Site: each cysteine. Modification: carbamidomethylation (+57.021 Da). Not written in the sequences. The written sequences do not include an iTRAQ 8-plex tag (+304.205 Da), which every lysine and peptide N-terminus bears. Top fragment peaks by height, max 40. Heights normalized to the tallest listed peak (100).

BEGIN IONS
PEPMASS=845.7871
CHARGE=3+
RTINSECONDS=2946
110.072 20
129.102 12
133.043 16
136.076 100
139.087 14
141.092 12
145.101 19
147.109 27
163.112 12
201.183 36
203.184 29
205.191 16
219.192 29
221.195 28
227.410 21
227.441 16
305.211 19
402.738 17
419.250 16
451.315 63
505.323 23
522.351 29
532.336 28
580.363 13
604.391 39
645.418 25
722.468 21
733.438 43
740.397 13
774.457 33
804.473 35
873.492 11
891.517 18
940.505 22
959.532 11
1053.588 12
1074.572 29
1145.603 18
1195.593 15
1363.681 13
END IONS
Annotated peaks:
| m/z | ion |
|---|---|
| 451.315 | y1 +K |
| 522.351 | y2 +A |
| 722.468 | y4 +SL |
| 419.250 | b1 +N |
| 532.336 | b2 +L |
| 645.418 | b3 +L |
| 774.457 | b4 +E |
| 959.532 | b6 +GQ |
| 1074.572 | b7 +D |
| 1145.603 | b8 +A |
| 505.323 | y2-NH3 |
| 136.076 | Y immonium |
| 305.211 | whole tag |
Assignment: NLLEGQDAYYNDLSLAK
Confidence: 99%
Could also be: none found
Modifications: only the fixed ones
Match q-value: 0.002
Protein match: Keratin, type I cytoskeletal 19 (KRT19, A0A452FYB3)
Species: Capra hircus
Stretches of unproven order: G5-Q6, Y9-L13, S14-L15
Probably mixed in: SLVEASCSGVSVLSLCEK, 3+, precursor 845.12. Ions: b3 604.391, b4 733.438, b5 804.473, y5 940.505, y6 1053.588

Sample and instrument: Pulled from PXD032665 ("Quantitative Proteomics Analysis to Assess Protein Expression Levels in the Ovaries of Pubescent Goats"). The origin of the sample is Capra hircus. Sample details: strain: Anhui white goat; material: ovary; itraq mix: prepubertal and pubertal ovaries. Proteolysis: trypsin. Measurements were performed with Q Exactive HF as the instrument.